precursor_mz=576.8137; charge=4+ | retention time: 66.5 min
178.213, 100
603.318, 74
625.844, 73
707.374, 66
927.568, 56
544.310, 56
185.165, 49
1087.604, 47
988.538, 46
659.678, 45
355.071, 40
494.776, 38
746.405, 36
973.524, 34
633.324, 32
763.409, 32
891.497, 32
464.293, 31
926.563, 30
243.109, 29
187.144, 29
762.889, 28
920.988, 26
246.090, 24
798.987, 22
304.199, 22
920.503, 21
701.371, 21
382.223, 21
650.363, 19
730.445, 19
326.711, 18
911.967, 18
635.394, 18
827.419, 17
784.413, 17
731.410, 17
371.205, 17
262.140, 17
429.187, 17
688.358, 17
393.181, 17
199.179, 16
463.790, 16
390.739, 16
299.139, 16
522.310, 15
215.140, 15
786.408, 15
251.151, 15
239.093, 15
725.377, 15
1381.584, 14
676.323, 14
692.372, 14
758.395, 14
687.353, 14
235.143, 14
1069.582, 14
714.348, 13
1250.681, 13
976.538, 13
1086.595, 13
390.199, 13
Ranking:
- LTLHGLQQYYVK(gg)LKDNEK [99%]
Intensity explained: 38%
Backbone bonds with an ion: 12 of 17
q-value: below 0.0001
Protein match: Spliceosome RNA helicase DDX39B (DDX39B, Q13838)
Protein's organism: Homo sapiens
Observed mass: 2303.226 Da
Identified fragments:
* 187.144 = a2
* 215.140 = b2
* 382.223 = b7²⁺
* 390.199 = y3
* 494.776 = y7²⁺
* 522.310 = b5
* 544.310 = y8²⁺
* 625.844 = y9²⁺
* 633.324 = y5
* 635.394 = b6
* 659.678 = y15³⁺
* 707.374 = y10²⁺
* 746.405 = y6
* 762.889 = y11-NH3²⁺
* 891.497 = b8
* 911.967 = y14-NH3²⁺
* 988.538 = y7
* 1069.582 = y8-H2O
* 1087.604 = y8
* 1250.681 = y9

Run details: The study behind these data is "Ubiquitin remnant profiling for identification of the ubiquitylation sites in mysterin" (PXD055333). This sample is of Homo sapiens origin. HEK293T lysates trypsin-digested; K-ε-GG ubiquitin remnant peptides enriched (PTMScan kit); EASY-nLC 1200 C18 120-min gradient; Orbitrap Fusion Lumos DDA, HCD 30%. Conditions of this sample: strain: HEK293T; material: cells; genotype: mysterin ATPase mutant (K2426A/K2775A) overexpression; extract: K-ε-GG ubiquitin remnant peptide enrichment. Cleavage enzyme: trypsin. Instrument: Orbitrap Fusion Lumos, HCD.